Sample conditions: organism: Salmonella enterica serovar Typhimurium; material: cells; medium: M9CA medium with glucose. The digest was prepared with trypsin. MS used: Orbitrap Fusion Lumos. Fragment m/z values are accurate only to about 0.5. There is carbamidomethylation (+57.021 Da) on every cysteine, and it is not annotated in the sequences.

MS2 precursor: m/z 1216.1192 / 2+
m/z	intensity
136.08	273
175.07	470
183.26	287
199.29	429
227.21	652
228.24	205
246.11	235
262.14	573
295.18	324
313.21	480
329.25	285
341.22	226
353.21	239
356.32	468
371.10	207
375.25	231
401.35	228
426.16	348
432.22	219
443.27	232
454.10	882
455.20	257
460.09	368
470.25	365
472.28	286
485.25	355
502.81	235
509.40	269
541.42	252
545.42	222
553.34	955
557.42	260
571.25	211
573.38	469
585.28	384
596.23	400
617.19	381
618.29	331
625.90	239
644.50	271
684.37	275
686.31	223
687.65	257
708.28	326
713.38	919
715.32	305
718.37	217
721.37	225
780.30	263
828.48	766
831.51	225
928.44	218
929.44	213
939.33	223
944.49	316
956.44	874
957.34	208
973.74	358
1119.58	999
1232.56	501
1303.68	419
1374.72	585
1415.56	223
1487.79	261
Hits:
1. LLEEPSQFIAALYQDCPPLAR - 0.99
Monoisotopic mass: 2430.2253 Da; Mass error: -0.6 ppm; Share of listed intensity explained: 43%; Cleavages seen: 14 of 20; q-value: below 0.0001; Measured neutral mass: 2430.224 Da; Order taken from the database: P5-F8, P17-L19
Annotated peaks:
136.08 imm. Y
175.07 y1
199.29 a2
227.21 b2
246.11 y2
341.22 y3-H2O
356.32 b3
485.25 b4
553.34 y5
713.38 y6
780.30 b7-NH3
828.48 y7
944.49 b8
956.44 y8
957.34 y8 13C
1119.58 y9
1232.56 y10
1303.68 y11
1374.72 y12
1487.79 y13